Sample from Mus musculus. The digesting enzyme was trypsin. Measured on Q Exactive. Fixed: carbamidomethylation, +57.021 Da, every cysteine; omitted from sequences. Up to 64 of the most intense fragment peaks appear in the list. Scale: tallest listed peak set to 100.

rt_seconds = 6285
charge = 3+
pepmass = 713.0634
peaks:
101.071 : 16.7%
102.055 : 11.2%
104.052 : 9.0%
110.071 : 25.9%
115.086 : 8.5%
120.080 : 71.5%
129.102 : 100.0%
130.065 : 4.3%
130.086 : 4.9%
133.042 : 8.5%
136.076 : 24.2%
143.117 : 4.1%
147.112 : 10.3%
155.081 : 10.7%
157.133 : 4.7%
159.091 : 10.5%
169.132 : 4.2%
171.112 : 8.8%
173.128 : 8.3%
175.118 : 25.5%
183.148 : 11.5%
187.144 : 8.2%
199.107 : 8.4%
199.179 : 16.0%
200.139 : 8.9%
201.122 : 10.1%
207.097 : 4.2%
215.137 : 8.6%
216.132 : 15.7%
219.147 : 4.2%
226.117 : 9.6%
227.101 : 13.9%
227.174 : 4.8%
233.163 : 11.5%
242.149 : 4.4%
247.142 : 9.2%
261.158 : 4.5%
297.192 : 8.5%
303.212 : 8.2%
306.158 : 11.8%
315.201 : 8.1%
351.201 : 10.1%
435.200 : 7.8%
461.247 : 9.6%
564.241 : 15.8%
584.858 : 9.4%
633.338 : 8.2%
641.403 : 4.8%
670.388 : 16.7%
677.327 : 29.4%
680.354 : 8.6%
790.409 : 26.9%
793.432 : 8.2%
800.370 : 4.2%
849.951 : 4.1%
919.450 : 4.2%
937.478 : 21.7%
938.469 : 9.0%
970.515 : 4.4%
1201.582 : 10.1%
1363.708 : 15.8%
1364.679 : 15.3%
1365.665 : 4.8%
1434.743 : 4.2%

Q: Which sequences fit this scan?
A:
1. SKVFIKAPESLFLLEEMR	0.99

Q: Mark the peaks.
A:
* 102.055 = imm E
* 104.052 = imm M
* 120.080 = imm F
* 175.118 = y1
* 199.107 = b2-NH3
* 216.132 = b2
* 297.192 = b3-H2O
* 306.158 = y2
* 315.201 = b3
* 435.200 = y3
* 564.241 = y4
* 677.327 = y5
* 790.409 = y6
* 937.478 = y7

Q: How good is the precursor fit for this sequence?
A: Calculated m/z: 713.0624; error: +1.4 ppm.

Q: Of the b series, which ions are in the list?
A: b2 and b3.